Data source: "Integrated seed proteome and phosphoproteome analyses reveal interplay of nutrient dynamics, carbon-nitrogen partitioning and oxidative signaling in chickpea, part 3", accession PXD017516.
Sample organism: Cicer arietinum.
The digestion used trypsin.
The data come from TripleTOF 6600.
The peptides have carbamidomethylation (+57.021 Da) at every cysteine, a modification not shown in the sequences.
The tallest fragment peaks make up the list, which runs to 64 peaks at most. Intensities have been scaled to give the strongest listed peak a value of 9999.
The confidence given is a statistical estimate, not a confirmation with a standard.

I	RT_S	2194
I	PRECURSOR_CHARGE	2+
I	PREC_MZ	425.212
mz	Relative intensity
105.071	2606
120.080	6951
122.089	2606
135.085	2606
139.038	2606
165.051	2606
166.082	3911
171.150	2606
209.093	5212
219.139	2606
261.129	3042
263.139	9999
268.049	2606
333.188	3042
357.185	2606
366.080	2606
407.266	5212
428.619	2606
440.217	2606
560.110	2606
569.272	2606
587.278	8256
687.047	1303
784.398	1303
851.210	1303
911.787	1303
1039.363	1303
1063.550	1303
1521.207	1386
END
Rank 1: EPVNFPF
Reliability: high
Modifications: none
Theoretical neutral mass: 848.4069 Da
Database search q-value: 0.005
Protein match: 2-oxoglutarate dehydrogenase, mitochondrial (LOC101512380, A0A3Q7XWU5)
Taxon: Cicer arietinum
Neutral mass: 848.409 Da
Residues the ladder does not order: E1-N4, P6-F7
Peaks accounted for:
y(2): 263.139
b(5): 587.278
immonium F: 120.080
b(2)-18: 209.093
b(4): 440.217
b(5)-18: 569.272